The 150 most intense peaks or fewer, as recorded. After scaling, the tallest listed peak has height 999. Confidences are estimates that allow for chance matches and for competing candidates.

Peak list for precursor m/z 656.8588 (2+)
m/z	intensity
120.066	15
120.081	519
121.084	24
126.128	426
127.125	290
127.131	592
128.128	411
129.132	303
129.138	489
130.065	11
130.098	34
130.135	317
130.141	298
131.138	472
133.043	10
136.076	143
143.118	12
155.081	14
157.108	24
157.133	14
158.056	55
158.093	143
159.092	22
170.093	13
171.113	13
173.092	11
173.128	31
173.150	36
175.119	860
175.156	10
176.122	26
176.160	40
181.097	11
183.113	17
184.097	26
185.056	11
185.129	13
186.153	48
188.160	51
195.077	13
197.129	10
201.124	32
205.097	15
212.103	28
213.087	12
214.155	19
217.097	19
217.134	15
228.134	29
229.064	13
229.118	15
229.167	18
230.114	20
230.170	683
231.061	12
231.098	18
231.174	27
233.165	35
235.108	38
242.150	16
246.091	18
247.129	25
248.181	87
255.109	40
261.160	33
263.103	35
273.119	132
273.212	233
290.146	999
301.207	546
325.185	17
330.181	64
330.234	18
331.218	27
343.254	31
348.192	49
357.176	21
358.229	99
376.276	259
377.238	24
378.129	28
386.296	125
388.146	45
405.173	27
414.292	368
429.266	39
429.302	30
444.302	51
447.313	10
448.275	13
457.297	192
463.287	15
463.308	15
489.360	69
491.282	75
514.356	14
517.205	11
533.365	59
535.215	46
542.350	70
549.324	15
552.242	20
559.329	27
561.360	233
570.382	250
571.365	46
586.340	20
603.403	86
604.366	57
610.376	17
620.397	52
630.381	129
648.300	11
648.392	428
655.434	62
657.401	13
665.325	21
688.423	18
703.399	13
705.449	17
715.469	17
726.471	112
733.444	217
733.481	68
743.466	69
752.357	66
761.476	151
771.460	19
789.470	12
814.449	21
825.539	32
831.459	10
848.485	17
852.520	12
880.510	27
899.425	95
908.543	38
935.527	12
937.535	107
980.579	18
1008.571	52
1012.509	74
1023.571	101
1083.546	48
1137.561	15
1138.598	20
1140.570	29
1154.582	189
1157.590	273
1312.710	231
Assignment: (+229.16)-IAFSLFN(+0.98)DR
Conf.: 70%
Close rivals: (+229.16)-IAFSFLN(+0.98)DR 5%
Observed mass: 1311.703 Da
What each peak is (top candidate):
290.146 → y2
175.119 → y1
230.170 → whole tag
127.131 → tag reporter
120.081 → immonium F
129.138 → tag reporter
131.138 → tag reporter
648.392 → b4
126.128 → tag reporter
128.128 → tag reporter
414.292 → b2
130.135 → tag reporter
129.132 → tag reporter
130.141 → tag reporter
127.125 → tag reporter
561.360 → b3
1312.710 → precursor
761.476 → b5
158.093 → y1-17
273.119 → y2-17
630.381 → b4-18
386.296 → a2
1023.571 → b7
899.425 → y7
743.466 → b5-18
733.481 → a5
752.357 → y6
330.181 → int(FSL-18)
533.365 → a3
620.397 → a4
348.192 → int(FSL)
535.215 → y4-17
388.146 → y3-17
235.108 → int(FS)
908.543 → b6
233.165 → int(LF-28)
263.103 → int(FN(+0.98))
261.160 → int(LF)
201.124 → int(SL)
173.128 → int(SL-28)
343.254 → b1
378.129 → int(FN(+0.98)D)
405.173 → y3
231.174 → whole tag M+1
176.122 → y1 M+1
121.084 → immonium F M+1
157.108 → y1-18
665.325 → y5
552.242 → y4
1138.598 → b8
217.097 → int(FS-18)
183.113 → int(SL-18)
231.061 → int(N(+0.98)D)
648.300 → y5-17

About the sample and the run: Enzyme used for proteolysis: trypsin. These spectra were measured on Q Exactive. The software merged each recognised isotope cluster into one peak at charge 1.